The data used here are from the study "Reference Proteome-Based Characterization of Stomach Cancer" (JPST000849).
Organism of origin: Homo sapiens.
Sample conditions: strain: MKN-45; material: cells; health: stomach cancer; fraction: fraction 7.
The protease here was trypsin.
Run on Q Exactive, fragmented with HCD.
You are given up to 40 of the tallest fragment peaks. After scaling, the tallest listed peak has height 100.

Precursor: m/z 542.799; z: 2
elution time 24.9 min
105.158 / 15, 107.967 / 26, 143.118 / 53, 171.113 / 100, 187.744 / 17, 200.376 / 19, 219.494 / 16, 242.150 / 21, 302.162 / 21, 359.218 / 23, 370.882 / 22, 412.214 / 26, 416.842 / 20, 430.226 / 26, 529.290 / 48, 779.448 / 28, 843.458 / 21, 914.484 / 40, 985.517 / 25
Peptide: VAASNIVQM(+15.99)K(+8.01)
Certainty: 99%
Competing matches: none
Mods: oxidation on M9 and a heavy SILAC label on K10 | Monoisotopic mass: 1083.5838 Da | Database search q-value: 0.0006 | Source protein: Proteasome subunit beta type-2 (PSMB2, P49721) | Location: 20-29 | Taxon: Homo sapiens | Neutral mass: 1083.583 Da | Order not fixed by the main ion series: S4-I6, M9-K10
Fragment matches: {"a(2)+": 143.118, "b(2)+": 171.113, "b(3)+": 242.150, "y(2)+": 302.162, "y(3)+": 430.226, "y(4)+": 529.290, "y(7)-CH4SO+": 779.448, "y(7)+": 843.458, "y(8)+": 914.484, "y(9)+": 985.517}